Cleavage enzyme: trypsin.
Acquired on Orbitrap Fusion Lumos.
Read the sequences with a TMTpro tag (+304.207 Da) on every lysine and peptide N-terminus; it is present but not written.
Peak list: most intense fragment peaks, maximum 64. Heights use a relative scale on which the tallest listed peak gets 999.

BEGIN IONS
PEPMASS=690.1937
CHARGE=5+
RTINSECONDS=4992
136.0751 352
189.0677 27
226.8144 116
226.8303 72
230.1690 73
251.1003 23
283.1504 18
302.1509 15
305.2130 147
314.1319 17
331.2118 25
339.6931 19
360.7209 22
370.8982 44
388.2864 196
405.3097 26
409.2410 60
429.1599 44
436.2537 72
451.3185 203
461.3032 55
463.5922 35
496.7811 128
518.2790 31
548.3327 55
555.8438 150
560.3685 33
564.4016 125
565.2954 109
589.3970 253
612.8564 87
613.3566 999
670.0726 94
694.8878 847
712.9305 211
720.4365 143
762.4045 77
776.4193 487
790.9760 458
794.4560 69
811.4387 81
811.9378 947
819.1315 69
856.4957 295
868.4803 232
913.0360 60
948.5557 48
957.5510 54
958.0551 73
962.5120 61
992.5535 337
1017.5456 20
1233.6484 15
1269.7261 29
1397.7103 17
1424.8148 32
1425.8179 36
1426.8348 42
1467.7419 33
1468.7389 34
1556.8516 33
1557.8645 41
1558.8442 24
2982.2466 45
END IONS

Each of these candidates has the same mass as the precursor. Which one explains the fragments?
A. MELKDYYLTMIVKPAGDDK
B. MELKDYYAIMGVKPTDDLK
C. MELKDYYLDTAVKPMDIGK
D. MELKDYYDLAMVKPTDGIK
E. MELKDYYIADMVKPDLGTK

Answer: B, MELKDYYAIMGVKPTDDLK.

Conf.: almost certain, 99%
Peaks accounted for: {"imm Y": 136.0751, "MG internal": 189.0677, "IMG internal": 302.1509, "whole tag": 305.2130, "PTD internal": 314.1319, "y3-H2O(2+)": 331.2118, "PTDD internal": 429.1599, "b1": 436.2537, "y1": 451.3185, "y6(2+)": 496.7811, "KD internal": 548.3327, "b4(2+)": 555.8438, "y2": 564.4016, "b2": 565.2954, "GVK internal": 589.3970, "b5(2+)": 613.3566, "b6(2+)": 694.8878, "y7(2+)": 712.9305, "MGVK internal": 720.4365, "b7(2+)": 776.4193, "y9(2+)": 790.9760, "y4": 794.4560, "b8(2+)": 811.9378, "b13(3+)": 819.1315, "y10(2+)": 856.4957, "b9(2+)": 868.4803, "y11(2+)": 913.0360, "y12(2+)": 948.5557, "b11(2+)": 962.5120, "y6": 992.5535}